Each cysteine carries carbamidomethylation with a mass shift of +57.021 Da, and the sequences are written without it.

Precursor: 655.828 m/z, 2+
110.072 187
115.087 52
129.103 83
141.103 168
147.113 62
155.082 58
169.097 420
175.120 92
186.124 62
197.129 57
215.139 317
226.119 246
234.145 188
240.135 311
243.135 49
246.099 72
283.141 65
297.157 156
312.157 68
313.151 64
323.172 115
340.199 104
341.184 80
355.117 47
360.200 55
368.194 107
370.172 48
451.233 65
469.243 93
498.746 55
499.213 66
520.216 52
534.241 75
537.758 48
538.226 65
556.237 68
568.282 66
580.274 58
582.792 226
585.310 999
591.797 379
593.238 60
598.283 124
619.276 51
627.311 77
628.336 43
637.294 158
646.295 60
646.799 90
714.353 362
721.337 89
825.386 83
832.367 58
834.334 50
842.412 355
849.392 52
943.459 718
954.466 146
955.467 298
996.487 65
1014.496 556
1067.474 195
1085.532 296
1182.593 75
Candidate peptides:
1) GAPAATQEPGAGQR (very strong, 99%)
Theoretical neutral mass: 1309.6375 Da; Bond coverage: 10 of 13; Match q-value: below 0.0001; From protein: Cornulin (CRNN, A0A3Q1M0A1); Taxon: Bos taurus; Order not shown by the fragments: P9-A11, G12-Q13
Fragment assignments: internal-AP-CO 141.103 | internal-PG 155.082 | internal-AP 169.097 | y1 175.120 | b3 226.119 | internal-APA 240.135 | internal-PGAG 283.141 | b4 297.157 | a5 340.199 | internal-PAAT 341.184 | y3 360.200 | b5 368.194 | b6-H2O 451.233 | b6 469.243 | y10-H2O++ 498.746 | y6-NH3 568.282 | b7-NH3 580.274 | y12-H2O++ 582.792 | y6 585.310 | y12++ 591.797 | internal-PAATQE 598.283 | y13++ 627.311 | y7 714.353 | y8-NH3 825.386 | y8 842.412 | y9 943.459 | y10-H2O 996.487 | y10 1014.496 | y11 1085.532 | y12 1182.593
Another precursor seems to contribute: EISMQKEDDSK/2 at m/z 655.30, with y1 147.113 | y2 234.145 | b2 243.135 | y5 593.238 | y6 721.337 | y7 849.392 | y9 1067.474

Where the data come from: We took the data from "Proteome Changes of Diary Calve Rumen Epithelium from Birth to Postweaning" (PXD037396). The specimen is from Bos taurus. Experimental condition: strain: Holstein; material: rumen epithelium. Digestion protease: trypsin. Instrument used: Q Exactive HF. Fragmentation used: HCD.